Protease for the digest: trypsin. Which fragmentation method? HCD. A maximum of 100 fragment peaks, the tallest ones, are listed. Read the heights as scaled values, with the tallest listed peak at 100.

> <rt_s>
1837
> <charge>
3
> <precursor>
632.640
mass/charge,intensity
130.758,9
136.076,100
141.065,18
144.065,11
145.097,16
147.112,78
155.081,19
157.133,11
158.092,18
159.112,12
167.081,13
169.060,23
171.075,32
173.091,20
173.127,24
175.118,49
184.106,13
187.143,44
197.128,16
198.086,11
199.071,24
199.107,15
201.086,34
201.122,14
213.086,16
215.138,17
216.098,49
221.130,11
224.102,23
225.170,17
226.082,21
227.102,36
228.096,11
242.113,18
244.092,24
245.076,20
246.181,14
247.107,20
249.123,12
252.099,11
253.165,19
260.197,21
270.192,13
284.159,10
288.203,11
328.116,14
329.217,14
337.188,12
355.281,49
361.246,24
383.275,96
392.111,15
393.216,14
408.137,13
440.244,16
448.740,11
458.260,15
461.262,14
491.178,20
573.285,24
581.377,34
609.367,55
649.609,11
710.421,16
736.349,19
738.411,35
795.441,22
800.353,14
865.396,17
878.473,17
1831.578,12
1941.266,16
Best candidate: RLLPEEGTAEYDEM[Oxidation]VK
ID confidence: 0.99
Formula: C81H130N20O30S
Monoisotopic mass: 1894.8982 Da
Neutral mass: 1894.898 Da
Identified fragments: y(1)+ 147.11, y(2)+ 246.18, y(3)+ 393.22, y(6)+ 800.35, b(2)+ 270.19, b(3)+ 383.28, b(5)+ 609.37, b(6)+ 738.41, b(7)+ 795.44, b(8)++ 448.74, y(3)-CH4SO+ 329.22, y(4)-CH4SO+ 458.26, y(5)-CH4SO+ 573.29, y(6)-CH4SO+ 736.35, y(7)-CH4SO+ 865.40, b(2)-NH3+ 253.17, b(8)-H2O+ 878.47, a(3)+ 355.28, a(5)+ 581.38, a(6)+ 710.42, int. DEM[Oxidation] 392.11, int. EYD 408.14, int. DEM[Oxidation]V 491.18, imm(Y) 136.08